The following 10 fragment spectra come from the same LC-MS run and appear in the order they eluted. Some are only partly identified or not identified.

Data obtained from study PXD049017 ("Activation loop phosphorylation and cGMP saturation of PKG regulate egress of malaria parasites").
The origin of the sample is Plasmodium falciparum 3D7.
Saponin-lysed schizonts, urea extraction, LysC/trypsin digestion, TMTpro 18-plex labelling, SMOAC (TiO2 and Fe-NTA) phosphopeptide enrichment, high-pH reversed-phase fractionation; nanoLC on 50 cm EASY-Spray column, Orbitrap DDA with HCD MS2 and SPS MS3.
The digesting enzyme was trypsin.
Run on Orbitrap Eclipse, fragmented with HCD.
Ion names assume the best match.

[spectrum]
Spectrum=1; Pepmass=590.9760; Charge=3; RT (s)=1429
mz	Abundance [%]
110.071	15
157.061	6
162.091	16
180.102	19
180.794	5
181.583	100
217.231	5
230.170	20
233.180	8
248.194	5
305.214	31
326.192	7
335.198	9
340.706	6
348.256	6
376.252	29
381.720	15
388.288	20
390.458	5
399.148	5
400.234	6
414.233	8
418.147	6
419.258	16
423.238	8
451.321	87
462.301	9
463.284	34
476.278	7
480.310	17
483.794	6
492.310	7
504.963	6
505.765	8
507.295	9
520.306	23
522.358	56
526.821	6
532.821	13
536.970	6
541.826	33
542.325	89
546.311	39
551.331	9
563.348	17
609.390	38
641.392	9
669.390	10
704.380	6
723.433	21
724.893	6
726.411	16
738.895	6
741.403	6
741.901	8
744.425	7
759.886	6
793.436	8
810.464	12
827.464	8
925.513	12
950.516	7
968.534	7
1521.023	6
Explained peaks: no assignments
Interpretation: unassigned

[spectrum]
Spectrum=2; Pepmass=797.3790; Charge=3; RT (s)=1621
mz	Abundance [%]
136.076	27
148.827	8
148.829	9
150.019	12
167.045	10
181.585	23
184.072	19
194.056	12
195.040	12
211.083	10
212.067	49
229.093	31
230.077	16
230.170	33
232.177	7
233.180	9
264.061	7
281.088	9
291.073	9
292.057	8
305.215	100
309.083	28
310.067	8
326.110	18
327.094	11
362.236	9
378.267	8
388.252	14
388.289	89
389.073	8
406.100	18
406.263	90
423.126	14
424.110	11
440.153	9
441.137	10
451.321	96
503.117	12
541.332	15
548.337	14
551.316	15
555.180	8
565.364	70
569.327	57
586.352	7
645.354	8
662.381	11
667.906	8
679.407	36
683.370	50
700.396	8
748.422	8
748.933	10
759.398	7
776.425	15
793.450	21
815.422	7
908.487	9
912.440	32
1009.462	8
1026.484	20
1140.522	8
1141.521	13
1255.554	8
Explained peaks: no assignments
Interpretation: none found

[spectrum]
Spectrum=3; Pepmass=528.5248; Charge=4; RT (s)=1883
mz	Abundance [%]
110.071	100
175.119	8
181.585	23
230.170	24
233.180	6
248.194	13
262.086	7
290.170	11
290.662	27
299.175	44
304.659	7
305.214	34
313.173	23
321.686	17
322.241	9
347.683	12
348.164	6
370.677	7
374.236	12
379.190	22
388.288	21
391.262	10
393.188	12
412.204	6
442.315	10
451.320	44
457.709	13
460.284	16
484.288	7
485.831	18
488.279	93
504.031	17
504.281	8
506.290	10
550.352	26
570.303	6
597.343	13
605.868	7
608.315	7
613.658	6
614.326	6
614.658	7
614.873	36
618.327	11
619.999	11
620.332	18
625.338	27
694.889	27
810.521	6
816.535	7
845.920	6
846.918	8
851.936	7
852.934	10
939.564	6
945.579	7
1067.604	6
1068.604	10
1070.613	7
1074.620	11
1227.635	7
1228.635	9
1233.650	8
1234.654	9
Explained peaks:
451.320	y1 +K[TMTpro]
442.315	y2++ +K[TMTpro]
485.831	y3++ +S
550.352	y4++ +E
614.873	y5++ +E
694.889	y6++ +C[Carbamidomethyl]
605.868	y5-H2O++
488.279	b2-H3PO4
625.338	b3-H3PO4
313.173	b3-H3PO4++
393.188	b4-H3PO4++
457.709	b5-H3PO4++
504.031	parent-H3PO4++++
110.071	immonium H
305.214	intact tag
504.281	parent-H3PO4++++ 13C
Interpretation: [TMTpro]-S[Phospho]NHC[Carbamidomethyl]EESK[TMTpro]K[TMTpro] (99%)
PTMs: a TMTpro tag on the N-terminus, phosphorylation on S1, carbamidomethylation on C4, a TMTpro tag on K8 and a TMTpro tag on K9

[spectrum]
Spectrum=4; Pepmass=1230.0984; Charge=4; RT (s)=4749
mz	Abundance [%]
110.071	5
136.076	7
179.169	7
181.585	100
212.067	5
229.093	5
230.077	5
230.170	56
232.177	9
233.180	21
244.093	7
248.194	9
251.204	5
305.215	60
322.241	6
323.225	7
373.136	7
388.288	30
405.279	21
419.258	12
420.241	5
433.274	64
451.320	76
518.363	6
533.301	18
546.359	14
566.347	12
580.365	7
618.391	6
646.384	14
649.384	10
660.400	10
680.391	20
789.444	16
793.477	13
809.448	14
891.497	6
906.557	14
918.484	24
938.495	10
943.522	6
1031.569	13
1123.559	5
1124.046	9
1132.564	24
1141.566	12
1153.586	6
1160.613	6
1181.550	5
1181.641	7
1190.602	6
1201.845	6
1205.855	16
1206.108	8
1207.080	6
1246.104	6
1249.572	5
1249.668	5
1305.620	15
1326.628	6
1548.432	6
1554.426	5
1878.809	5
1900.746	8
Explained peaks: no assignments
Interpretation: unidentified

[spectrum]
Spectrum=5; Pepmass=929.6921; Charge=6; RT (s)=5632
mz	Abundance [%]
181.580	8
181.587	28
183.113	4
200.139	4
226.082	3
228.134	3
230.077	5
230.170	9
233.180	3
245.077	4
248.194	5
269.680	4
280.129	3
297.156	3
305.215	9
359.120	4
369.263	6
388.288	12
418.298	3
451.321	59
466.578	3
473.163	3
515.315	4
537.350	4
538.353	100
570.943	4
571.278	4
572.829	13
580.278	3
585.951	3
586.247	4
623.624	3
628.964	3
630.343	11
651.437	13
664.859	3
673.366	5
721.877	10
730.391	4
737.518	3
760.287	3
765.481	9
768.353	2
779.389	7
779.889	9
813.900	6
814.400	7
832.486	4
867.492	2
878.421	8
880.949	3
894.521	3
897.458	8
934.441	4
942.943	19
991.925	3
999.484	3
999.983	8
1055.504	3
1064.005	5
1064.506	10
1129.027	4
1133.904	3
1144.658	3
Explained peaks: no assignments
Interpretation: none found

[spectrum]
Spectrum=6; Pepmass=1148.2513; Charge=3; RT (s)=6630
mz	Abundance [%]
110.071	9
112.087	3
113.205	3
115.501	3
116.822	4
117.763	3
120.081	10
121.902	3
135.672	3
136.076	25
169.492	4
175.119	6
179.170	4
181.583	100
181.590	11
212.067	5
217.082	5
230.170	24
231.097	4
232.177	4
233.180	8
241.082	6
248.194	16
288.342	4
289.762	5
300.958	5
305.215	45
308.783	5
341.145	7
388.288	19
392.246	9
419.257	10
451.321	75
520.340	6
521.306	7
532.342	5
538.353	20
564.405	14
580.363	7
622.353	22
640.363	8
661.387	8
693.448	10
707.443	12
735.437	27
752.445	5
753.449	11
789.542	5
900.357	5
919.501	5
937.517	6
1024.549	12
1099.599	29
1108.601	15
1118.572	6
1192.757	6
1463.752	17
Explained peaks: no assignments
Interpretation: no reliable match

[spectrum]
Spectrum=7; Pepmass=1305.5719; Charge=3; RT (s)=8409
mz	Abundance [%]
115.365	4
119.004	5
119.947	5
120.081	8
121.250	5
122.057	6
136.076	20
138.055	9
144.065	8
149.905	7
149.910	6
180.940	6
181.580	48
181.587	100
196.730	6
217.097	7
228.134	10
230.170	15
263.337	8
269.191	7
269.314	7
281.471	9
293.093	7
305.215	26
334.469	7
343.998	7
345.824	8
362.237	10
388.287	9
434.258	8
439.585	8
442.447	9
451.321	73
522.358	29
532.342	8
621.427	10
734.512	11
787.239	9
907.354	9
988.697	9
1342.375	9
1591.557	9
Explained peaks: no assignments
Interpretation: no peptide assigned

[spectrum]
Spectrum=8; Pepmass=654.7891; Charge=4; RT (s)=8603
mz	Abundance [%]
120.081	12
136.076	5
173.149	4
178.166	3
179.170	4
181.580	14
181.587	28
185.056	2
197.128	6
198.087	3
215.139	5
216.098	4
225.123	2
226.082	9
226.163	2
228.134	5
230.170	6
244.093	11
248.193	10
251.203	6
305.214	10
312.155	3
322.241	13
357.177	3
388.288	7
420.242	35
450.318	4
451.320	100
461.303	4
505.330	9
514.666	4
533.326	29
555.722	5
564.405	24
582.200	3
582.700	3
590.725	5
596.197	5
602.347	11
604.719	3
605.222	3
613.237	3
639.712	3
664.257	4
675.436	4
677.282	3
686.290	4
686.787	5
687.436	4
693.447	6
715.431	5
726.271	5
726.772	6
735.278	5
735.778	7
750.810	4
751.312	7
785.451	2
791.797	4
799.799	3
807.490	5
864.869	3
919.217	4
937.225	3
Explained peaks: no assignments
Interpretation: no confident match

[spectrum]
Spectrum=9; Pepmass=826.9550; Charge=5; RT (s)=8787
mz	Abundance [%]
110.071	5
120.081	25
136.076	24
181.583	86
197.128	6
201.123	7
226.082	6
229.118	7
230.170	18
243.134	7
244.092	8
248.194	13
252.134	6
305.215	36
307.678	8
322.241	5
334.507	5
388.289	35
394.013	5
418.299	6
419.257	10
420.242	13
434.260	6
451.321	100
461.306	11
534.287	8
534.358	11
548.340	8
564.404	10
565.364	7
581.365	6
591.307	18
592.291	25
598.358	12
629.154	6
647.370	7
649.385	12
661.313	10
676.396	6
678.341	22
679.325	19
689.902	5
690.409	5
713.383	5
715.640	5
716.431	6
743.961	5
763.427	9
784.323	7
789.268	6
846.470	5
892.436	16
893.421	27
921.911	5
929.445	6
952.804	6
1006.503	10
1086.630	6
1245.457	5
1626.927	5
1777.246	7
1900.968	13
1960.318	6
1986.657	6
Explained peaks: no assignments
Interpretation: no reliable match

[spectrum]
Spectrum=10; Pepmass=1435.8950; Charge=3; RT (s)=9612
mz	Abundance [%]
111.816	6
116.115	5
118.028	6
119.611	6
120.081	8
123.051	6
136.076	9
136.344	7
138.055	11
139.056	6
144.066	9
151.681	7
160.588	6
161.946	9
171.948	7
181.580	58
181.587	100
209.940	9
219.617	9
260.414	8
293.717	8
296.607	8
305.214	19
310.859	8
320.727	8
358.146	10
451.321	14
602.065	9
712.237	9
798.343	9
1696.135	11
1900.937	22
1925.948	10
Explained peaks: no assignments
Interpretation: unassigned